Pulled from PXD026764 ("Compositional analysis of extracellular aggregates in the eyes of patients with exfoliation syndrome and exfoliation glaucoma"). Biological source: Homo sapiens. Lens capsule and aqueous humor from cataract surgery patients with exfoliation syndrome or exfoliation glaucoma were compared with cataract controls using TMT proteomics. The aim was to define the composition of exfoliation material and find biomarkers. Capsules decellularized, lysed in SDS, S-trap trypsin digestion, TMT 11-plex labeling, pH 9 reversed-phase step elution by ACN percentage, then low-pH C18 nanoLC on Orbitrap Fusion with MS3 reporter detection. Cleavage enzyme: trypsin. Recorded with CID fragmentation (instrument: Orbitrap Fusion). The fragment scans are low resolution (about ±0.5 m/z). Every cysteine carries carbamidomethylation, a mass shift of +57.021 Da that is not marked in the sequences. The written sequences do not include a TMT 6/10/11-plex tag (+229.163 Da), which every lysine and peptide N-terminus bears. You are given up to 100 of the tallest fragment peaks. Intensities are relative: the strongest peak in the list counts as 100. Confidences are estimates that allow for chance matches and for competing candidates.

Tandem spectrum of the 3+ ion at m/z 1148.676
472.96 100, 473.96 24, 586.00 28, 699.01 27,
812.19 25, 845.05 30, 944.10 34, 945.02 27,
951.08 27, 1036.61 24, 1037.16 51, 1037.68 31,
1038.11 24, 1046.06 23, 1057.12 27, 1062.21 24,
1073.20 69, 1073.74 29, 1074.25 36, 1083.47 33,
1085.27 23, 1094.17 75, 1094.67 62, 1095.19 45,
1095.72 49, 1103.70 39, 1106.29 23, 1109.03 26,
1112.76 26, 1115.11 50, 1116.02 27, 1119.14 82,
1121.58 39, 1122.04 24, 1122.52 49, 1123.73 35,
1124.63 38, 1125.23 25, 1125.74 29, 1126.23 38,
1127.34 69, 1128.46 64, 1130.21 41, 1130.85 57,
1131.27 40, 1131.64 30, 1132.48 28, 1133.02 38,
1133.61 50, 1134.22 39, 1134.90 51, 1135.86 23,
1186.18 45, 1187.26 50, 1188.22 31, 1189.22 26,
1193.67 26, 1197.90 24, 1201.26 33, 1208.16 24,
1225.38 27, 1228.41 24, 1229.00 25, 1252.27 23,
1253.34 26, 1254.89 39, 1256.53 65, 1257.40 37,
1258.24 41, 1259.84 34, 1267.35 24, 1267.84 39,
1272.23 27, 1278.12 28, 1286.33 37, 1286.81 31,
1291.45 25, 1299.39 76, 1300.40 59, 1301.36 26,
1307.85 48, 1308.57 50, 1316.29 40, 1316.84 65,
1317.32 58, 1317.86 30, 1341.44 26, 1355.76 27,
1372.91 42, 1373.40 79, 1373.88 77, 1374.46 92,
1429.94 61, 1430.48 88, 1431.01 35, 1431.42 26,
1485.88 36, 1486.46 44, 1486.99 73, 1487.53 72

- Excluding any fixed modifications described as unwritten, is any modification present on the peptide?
  No, none.

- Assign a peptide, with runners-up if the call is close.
  VAESTQVLELPFKGDDITMVLILPK
Est. probability: 99%

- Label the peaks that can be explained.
  472.96 (y2+) | 473.96 (y2+ iso1) | 586.00 (y3+) | 812.19 (y5+) | 845.05 (b6+) | 951.08 (y13++ or b13++) | 1037.16 (b15++) | 1073.20 (y15++) | 1094.67 (b16++) | 1201.26 (b18++) | 1256.53 (y9+) | 1257.40 (y9+ iso1) | 1267.35 (b19++) | 1299.39 (b10+) | 1300.40 (b10+ iso1) | 1316.84 (b20++) | 1373.40 (b21++) | 1429.94 (b22++) | 1486.46 (y11+ or b23++)